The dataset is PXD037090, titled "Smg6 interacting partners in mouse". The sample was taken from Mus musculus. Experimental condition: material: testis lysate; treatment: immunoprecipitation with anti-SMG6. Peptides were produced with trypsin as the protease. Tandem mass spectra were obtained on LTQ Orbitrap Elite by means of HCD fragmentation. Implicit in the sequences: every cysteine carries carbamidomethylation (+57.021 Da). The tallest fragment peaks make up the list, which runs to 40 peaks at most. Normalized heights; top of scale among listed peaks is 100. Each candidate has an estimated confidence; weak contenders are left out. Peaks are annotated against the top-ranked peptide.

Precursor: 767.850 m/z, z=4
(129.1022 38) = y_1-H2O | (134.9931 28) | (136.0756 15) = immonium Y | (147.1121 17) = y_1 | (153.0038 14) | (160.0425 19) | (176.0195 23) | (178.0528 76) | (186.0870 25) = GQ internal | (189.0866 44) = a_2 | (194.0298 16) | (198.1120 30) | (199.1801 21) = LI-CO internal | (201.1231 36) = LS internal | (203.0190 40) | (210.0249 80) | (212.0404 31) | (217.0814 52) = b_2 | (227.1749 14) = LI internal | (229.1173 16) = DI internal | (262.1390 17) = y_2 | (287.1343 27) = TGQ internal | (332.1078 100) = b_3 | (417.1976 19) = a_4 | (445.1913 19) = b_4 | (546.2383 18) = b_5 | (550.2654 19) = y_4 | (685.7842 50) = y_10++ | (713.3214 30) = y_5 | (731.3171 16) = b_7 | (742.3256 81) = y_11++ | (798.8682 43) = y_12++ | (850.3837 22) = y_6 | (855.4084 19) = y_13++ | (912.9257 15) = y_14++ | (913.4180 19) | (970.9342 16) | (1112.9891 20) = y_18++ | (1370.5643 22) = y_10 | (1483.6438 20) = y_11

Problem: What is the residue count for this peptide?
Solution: Length: 26 residues.

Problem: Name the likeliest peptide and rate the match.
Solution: {"SEDITGQLGNNDDLILSCCLHYCKDK": "99%"}